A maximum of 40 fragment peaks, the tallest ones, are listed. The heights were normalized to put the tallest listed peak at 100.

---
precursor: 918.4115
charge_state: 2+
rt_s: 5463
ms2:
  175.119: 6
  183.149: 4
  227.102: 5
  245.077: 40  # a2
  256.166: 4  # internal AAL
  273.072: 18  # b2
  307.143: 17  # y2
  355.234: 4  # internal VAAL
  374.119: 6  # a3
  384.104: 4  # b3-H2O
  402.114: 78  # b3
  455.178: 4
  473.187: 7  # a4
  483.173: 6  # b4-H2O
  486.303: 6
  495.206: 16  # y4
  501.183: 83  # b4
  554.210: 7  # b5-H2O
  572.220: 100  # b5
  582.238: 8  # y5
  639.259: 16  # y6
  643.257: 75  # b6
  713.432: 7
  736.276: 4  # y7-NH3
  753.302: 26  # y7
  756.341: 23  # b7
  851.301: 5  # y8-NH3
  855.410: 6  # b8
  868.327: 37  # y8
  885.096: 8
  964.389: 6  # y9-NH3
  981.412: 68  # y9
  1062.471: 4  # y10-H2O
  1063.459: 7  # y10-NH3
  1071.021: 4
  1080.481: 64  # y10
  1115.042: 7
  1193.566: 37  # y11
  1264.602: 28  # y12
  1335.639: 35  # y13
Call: (ac)-DDEVAALVIDNGSGMC(cam)K
Confidence in the match: high
Alternative assignments: nothing close
Modified residues: acetylation on the N-terminus and carbamidomethylation on C16
Calculated mass: 1834.8077 Da
Precursor mass error: +0.4 ppm
Bonds covered: 13 of 16
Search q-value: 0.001
Observed mass: 1834.808 Da

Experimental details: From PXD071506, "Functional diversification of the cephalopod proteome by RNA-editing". Organisms in this study: Homo sapiens and Doryteuthis pealeii. Proteolysis was carried out with trypsin. Acquisition details: instrument Orbitrap Exploris 480, fragmentation HCD.